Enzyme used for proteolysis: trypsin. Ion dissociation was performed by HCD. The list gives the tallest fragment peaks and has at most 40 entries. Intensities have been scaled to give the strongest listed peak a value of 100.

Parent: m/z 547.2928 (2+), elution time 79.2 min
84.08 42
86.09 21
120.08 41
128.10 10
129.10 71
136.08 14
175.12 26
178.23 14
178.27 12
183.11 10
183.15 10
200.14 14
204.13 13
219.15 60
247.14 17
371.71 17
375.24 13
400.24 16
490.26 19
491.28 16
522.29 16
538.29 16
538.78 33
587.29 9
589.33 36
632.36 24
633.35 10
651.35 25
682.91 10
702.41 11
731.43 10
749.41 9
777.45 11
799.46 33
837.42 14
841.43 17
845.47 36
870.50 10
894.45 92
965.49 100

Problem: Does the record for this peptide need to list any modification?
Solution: Negative.

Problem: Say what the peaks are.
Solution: y1 +R (175.12); y4 +AYL (522.29); y5 +E (651.35); y6 +W (837.42); y7 +G (894.45); y8 +A (965.49); b2 +KA (200.14); b2-17 (183.11); prec-18^2 (538.29); prec-17^2 (538.78); K-17 immonium (84.08); L/I immonium (86.09); Y immonium (136.08)

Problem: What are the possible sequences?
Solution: KAGWEAYLR [secure, 99%]